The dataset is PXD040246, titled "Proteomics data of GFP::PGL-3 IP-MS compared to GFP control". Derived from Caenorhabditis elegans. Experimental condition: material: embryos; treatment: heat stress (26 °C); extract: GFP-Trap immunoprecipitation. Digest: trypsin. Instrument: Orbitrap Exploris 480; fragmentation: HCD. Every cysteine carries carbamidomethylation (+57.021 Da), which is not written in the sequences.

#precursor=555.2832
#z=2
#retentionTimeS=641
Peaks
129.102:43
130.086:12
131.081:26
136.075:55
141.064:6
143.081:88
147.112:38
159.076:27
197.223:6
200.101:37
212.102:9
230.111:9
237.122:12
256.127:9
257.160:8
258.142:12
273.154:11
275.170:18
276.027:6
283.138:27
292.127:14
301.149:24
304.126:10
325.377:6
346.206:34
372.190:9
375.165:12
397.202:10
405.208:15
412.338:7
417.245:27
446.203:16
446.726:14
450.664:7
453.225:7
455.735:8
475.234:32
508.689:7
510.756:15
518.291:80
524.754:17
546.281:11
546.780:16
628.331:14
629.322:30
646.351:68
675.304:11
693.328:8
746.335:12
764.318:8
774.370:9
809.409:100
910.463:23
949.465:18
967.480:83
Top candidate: AAGTYQTAAQK [0.99]
PTMs: none
Molecular formula: C47H76N14O17
Error: +0.5 ppm
Intensity explained: 87%
Backbone bonds with an ion: 9 of 10
Precursor neutral mass: 1108.552 Da
Ions assigned:
y7 809.409
b2 143.081
y9 967.480
y5 518.291
y6 646.351
imm. Y 136.075
y1-H2O 129.102
y1 147.112
b3 200.101
y3 346.206
y9-H2O²⁺ 475.234
y6-NH3 629.322
y4 417.245
b4-H2O 283.138
GT internal 159.076
GT-CO internal 131.081
b4 301.149
y8 910.463
y2 275.170
y9-H2O 949.465
b5-H2O 446.203
y7²⁺ 405.208
y10-H2O²⁺ 510.756
y6-H2O 628.331
YQ internal 292.127
y8-H2O²⁺ 446.726
y2-NH3 258.142
y1-NH3 130.086
b8-H2O 746.335
b7-H2O 675.304
prec-H2O²⁺ 546.281
a4 273.154
QT-H2O internal 212.102
QT internal 230.111
y2-H2O 257.160
b7 693.328
y8²⁺ 455.735
GT-H2O internal 141.064